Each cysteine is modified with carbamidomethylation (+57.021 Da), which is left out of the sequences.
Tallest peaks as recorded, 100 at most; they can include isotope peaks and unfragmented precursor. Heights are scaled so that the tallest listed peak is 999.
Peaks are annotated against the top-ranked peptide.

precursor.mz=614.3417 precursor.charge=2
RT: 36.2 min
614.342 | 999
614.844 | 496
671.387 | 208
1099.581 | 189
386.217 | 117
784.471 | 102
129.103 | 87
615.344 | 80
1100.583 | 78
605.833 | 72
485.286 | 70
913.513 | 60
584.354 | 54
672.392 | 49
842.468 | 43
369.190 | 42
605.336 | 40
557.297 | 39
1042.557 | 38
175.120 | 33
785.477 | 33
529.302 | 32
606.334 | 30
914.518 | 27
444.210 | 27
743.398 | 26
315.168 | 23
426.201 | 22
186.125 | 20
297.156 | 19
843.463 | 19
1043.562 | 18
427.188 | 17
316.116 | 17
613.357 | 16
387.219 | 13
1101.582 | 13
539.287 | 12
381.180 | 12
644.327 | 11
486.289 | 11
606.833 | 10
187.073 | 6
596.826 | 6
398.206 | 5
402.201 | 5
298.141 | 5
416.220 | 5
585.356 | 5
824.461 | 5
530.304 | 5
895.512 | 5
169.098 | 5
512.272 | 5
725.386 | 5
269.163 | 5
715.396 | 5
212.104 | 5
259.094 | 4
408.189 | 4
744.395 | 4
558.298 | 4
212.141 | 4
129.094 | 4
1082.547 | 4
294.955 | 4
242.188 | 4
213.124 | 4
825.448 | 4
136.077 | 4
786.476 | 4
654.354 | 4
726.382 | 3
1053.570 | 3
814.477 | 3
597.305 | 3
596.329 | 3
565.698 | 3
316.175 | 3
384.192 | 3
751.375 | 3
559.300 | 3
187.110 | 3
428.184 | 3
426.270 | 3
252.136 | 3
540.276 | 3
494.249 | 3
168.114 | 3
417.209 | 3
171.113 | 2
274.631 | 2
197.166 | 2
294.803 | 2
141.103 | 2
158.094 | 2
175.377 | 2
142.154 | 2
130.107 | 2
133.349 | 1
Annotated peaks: y1 +R = 175.120 | y3 +PN = 386.217 | y4 +V = 485.286 | y5 +V = 584.354 | y6 +S = 671.387 | y7 +I = 784.471 | y8 +E = 913.513 | y9 +E = 1042.557 | y10 +G = 1099.581 | b2 +KG = 186.125 | b3 +E = 315.168 | b4 +E = 444.210 | b5 +I = 557.297 | b6 +S = 644.327 | b7 +V = 743.398 | b8 +V = 842.468 | b10 +PN = 1053.570 | y1-17 = 158.094 | y3-17 = 369.190 | y8-18 = 895.512 | y10-17 = 1082.547 | b2-18 = 168.114 | b2-17 = 169.098 | b3-18 = 297.156 | b3-17 = 298.141 | b4-18 = 426.201 | b4-17 = 427.188 | b5-18 = 539.287 | b7-18 = 725.386 | b8-18 = 824.461 | b8-17 = 825.448 | a5 = 529.302 | a8 = 814.477 | parent-18^2 = 605.336 | parent-17^2 = 605.833 | parent^2 = 614.342 | internal GE = 187.073 | internal SV = 187.110 | internal PN = 212.104 | internal EE = 259.094 | internal GEE = 316.116 | y3 M+1 = 387.219 | y4 M+1 = 486.289 | a5 M+1 = 530.304 | b5 M+1 = 558.298 | y5 M+1 = 585.356 | parent-17^2 M+1 = 606.334 | parent-17^2 M+2 = 606.833 | parent^2 M+1 = 614.844 | parent^2 M+2 = 615.344 | y6 M+1 = 672.392 | b7 M+1 = 744.395 | y7 M+1 = 785.477 | y7 M+2 = 786.476 | y8 M+1 = 914.518 | y9 M+1 = 1043.562 | y10 M+1 = 1100.583 | y10 M+2 = 1101.582
Call: KGEEISVVPNR
Confidence: 0.99
Lower-ranked matches: none
Share of listed intensity explained: 93% | From protein: Interleukin-36 receptor antagonist protein (IL36RN, Q9UBH0) | Organism: Homo sapiens | Residues whose order the peaks leave open: P9-N10

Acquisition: The material is from Homo sapiens. Acquired with HCD fragmentation.